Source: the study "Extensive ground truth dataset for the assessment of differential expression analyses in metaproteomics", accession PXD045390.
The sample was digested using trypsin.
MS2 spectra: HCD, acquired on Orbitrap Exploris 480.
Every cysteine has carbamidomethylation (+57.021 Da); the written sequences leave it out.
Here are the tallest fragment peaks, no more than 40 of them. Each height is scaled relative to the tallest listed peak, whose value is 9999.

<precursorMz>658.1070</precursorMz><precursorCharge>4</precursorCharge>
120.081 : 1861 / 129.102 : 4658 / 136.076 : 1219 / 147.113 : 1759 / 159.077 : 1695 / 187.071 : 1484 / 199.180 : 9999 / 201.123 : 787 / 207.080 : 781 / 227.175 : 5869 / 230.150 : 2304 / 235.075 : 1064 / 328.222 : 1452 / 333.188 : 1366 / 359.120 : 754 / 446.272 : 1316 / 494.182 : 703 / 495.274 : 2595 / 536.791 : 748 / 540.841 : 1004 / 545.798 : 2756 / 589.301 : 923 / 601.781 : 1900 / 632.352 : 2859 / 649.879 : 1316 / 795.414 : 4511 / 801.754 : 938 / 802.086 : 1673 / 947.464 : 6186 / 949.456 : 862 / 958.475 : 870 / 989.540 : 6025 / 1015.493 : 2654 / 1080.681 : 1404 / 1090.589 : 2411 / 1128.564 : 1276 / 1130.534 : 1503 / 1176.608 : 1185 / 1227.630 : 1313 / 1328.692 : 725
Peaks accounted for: 147.113 [y1+ +K], 589.301 [y5+], 947.464 [y8+ +PFN], 1176.608 [y10+ +TK], 801.754 [y21+++], 227.175 [b2+ +LL], 328.222 [b3+ +T], 795.414 [b21+++], 129.102 [y1-H2O+], 199.180 [a2+], 159.077 [TG internal], 201.123 [VT internal], 230.150 [TK internal], 120.081 [immonium F], 802.086 [y21+++ M+1]
Suggested sequence: LLTGERPEPTFLVTKPFNPDMVK, probability 90%
Modifications: none; Molecular formula: C121H193N29O34S; Explained intensity: 53%; Cleavages seen: 7 of 22; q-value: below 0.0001; Observed mass: 2628.399 Da; Order taken from the database: G4-V13, T14-K15, P16-N18, P19-M21
Likely also present: DADGYYWITGR [z=2] - 187.071 [b2+], 333.188 [y3+], 359.120 [b4+], 446.272 [y4+], 632.352 [y5+], 958.475 [y7+], 1015.493 [y8+]